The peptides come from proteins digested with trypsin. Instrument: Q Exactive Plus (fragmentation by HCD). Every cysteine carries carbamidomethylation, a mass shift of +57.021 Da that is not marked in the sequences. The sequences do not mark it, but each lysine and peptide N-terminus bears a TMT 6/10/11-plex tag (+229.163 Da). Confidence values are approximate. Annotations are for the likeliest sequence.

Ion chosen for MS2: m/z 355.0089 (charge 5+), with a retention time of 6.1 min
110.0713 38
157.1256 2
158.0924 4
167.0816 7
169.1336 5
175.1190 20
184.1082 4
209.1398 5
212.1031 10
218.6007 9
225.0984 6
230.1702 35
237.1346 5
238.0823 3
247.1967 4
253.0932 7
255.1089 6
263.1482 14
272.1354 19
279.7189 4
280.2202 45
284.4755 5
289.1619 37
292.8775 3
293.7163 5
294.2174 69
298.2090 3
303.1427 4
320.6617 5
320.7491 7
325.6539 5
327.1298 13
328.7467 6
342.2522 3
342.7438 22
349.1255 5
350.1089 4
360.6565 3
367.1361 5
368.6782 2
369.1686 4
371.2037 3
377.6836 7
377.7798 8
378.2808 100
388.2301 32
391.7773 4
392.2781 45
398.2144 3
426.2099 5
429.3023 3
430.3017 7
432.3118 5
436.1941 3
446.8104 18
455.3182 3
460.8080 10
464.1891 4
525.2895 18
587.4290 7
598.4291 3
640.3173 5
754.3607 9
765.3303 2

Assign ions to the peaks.
175.12 = y1+; 289.16 = y2+; 388.23 = y3+; 525.29 = y4+; 263.15 = y4++; 640.32 = y5+; 320.66 = y5++; 754.36 = y6+; 377.68 = y6++; 426.21 = y7++; 284.48 = y7+++; 587.43 = b1+; 294.22 = b1++; 342.74 = b2++; 392.28 = b3++; 460.81 = b4++; 158.09 = y1-NH3+; 272.14 = y2-NH3+; 371.20 = y3-NH3+; 368.68 = y6-H2O++; 369.17 = y6-NH3++; 184.11 = int PN-CO; 209.14 = int VH-CO; 212.10 = int PN; 225.10 = int DH-CO; 237.13 = int VH; 253.09 = int DH; 327.13 = int PND; 367.14 = int NDH; 464.19 = int HPND; 110.07 = immonium H; 230.17 = tag ion

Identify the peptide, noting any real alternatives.
KPVHPNDHVNR
How sure: 99%
Next best: none

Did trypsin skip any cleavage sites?
It has none.